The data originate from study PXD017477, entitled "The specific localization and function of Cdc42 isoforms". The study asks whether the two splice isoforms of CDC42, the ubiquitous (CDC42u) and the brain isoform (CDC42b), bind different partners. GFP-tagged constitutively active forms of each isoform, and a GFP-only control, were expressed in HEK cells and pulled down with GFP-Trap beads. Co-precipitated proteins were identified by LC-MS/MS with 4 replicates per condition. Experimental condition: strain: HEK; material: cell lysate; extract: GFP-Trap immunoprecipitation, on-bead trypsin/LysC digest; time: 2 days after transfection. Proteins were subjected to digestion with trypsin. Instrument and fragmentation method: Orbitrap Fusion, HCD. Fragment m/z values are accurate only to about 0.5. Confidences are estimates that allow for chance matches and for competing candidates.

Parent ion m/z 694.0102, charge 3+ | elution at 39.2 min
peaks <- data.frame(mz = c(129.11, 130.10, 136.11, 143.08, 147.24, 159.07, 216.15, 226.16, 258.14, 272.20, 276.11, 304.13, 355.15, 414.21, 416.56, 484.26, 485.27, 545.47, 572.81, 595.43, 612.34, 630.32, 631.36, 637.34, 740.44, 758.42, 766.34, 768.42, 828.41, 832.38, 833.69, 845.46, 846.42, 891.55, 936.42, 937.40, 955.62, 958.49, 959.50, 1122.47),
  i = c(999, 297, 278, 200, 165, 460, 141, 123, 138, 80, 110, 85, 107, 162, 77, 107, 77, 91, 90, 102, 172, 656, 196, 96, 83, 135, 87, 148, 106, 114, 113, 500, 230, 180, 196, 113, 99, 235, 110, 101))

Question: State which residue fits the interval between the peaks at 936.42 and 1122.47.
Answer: A gap of 186.05 fits tryptophan (W), residue mass 186.08.

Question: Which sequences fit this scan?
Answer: GLKDMGYGNWISKPQEEK, 99%

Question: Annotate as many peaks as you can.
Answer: 129.11 = y1-H2O, 136.11 = immonium Y, 143.08 = a2, 147.24 = y1, 159.07 = immonium W, 258.14 = y2-H2O, 276.11 = y2, 414.21 = b4, 484.26 = b13^3+, 572.81 = y9^2+, 612.34 = y5-H2O, 630.32 = y5, 631.36 = y5 13C, 637.34 = y16^3+, 758.42 = y6, 768.42 = y13^2+, 828.41 = y7-NH3, 845.46 = y7, 846.42 = y7 13C, 891.55 = y15^2+, 936.42 = b9, 937.40 = b9 13C, 955.62 = y16^2+, 958.49 = y8, 959.50 = y8 13C, 1122.47 = b10

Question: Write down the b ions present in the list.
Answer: b4, b9, b10 and b13.